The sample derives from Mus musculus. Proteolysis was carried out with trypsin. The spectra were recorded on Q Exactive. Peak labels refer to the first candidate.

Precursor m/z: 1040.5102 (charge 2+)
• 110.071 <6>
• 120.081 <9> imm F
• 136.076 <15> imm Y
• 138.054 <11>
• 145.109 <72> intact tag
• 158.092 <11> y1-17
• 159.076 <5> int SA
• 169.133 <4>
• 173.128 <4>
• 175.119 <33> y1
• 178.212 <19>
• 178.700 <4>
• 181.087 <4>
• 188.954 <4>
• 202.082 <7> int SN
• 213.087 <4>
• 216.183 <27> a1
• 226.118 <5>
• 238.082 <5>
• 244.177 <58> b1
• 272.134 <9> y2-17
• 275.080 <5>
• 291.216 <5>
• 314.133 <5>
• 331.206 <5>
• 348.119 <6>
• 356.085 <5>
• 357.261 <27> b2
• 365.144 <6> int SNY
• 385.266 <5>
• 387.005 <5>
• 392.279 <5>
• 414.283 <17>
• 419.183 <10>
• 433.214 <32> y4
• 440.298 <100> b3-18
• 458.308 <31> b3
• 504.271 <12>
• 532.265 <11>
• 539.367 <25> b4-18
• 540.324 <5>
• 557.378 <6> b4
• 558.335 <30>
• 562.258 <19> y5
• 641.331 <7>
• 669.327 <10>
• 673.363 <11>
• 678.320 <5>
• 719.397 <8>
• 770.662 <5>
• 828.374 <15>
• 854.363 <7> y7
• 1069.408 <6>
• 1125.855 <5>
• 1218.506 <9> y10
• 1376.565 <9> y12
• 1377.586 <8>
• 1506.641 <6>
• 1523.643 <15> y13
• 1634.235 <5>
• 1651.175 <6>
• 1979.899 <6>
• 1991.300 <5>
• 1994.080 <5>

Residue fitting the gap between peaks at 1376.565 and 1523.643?
Subtraction gives 147.078, which matches the residue mass of phenylalanine (F) (147.068).

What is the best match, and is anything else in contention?
(itraq4)-VITVFSASNYYEEGSNR
Match probability: 0.99

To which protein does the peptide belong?
Serine/threonine-protein phosphatase with EF-hands 1 (Ppef1, O35655), residues 419 to 435.

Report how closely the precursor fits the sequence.
theoretical_mz=1040.5088; error=+1.3 ppm.